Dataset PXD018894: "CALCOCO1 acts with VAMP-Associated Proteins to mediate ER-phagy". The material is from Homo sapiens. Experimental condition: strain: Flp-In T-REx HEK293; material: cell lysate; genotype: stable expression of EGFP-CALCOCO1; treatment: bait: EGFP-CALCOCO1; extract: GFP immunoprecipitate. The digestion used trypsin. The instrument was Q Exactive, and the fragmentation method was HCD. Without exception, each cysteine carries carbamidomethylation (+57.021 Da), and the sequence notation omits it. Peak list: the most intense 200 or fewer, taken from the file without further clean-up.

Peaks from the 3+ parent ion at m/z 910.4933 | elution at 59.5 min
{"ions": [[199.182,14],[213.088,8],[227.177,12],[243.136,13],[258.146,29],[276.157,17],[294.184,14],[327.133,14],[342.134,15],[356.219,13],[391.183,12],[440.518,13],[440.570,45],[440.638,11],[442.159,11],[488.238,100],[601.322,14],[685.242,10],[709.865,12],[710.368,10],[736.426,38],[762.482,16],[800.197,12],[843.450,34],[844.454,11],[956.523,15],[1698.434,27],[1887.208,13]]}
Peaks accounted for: 199.182 (a2), 213.088 (int. DP), 227.177 (b2), 243.136 (int. LE), 258.146 (y2-H2O), 276.157 (y2), 294.184 (int. PPV), 327.133 (int. DPN), 342.134 (int. PDE), 356.219 (b3), 391.183 (y3), 442.159 (int. DPND), 488.238 (y4), 601.322 (y5), 762.482 (b7), 843.450 (y7), 844.454 (y7 M+1)
Candidate: LLEPPVLTLDPNDENLILEIPDEK - highly likely
Molecular formula: C123H201N27O42 | Precursor mass error: +5.8 ppm | Bond coverage: 8 of 23 | From protein: Transcription initiation factor TFIID subunit 1 (TAF1, P21675) | Location: 515-538 | Protein's organism: Homo sapiens | Order taken from the database: P4-L7, T8-I17, L18-E19, E23-K24